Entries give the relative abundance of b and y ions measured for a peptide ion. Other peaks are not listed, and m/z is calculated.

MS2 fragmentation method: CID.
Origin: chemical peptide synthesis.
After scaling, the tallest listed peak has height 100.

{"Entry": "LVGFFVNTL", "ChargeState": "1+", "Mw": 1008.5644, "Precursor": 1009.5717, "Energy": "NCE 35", "Mz": [347.193, 417.250, 446.261, 564.318, 593.329, 663.386, 740.398, 777.429, 797.419, 878.477, 896.488], "int": [1, 7, 4, 74, 25, 100, 10, 54, 27, 87, 10], "ion": ["y3", "b4", "y4", "b5", "y5", "b6", "y6", "b7", "y7", "b8", "y8"]}

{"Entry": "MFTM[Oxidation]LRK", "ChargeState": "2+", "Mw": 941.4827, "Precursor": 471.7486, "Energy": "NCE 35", "Mz": [279.116, 303.214, 332.694, 380.164, 398.696, 406.228, 416.298, 563.333, 664.381, 796.384, 811.449], "int": [26, 7, 30, 7, 11, 41, 11, 11, 100, 22, 22], "ion": ["b2", "y2", "y5^2", "b3", "b6^2", "y6^2", "y3", "y4", "y5", "b6", "y6"]}

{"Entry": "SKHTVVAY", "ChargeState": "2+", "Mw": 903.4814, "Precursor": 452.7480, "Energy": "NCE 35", "Mz": [182.081, 216.134, 253.118, 277.158, 326.692, 345.184, 352.187, 353.193, 362.211, 409.232, 552.303, 553.309, 652.378, 689.362, 723.415], "int": [100, 10, 82, 1, 7, 2, 19, 38, 82, 5, 4, 24, 64, 20, 54], "ion": ["y1", "b2", "y2", "b5^2", "b6^2", "y6^2", "y3", "b3", "b7^2", "y7^2", "y5", "b5", "b6", "y6", "b7"]}

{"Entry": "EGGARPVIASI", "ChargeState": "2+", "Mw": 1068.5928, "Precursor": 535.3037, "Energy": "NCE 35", "Mz": [219.134, 290.171, 315.130, 390.722, 403.255, 426.240, 442.272, 469.756, 471.231, 599.376, 667.352, 755.477, 780.436, 826.515, 851.473, 938.505], "int": [30, 18, 4, 3, 10, 22, 3, 100, 10, 9, 13, 1, 40, 1, 55, 12], "ion": ["y2", "y3", "b4", "b8^2", "y4", "b9^2", "y9^2", "b10^2", "b5", "y6", "b7", "y7", "b8", "y8", "b9", "b10"]}

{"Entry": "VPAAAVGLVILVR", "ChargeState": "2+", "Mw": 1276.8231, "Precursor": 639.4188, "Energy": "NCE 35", "Mz": [197.128, 268.166, 274.187, 339.203, 387.271, 410.240, 470.321, 500.355, 505.840, 509.308, 541.358, 566.330, 589.885, 599.424, 679.414, 712.508, 769.529, 778.482, 868.598, 891.566, 939.635, 1004.650, 1010.672, 1081.709, 1103.719, 1178.762], "int": [2, 3, 7, 7, 10, 32, 1, 18, 20, 31, 2, 10, 58, 26, 14, 17, 100, 10, 47, 6, 28, 8, 13, 18, 4, 1], "ion": ["b2", "b3", "y2", "b4", "y3", "b5", "y9^2", "y4", "y10^2", "b6", "y11^2", "b7", "y12^2", "y5", "b8", "y6", "y7", "b9", "y8", "b10", "y9", "b11", "y10", "y11", "b12", "y12"]}

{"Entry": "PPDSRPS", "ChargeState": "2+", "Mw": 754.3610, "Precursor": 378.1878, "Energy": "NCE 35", "Mz": [195.113, 203.103, 277.140, 310.140, 329.661, 446.236, 553.273, 561.263, 658.315], "int": [2, 3, 2, 6, 100, 15, 3, 15, 55], "ion": ["b2", "y2", "b5^2", "b3", "y6^2", "y4", "b5", "y5", "y6"]}

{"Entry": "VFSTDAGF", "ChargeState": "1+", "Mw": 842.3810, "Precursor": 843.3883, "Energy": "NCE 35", "Mz": [247.144, 294.145, 334.176, 409.172, 435.224, 510.219, 550.251, 597.251, 621.288, 678.309, 744.320], "int": [3, 9, 4, 8, 4, 23, 53, 53, 92, 100, 8], "ion": ["b2", "y3", "b3", "y4", "b4", "y5", "b5", "y6", "b6", "b7", "y7"]}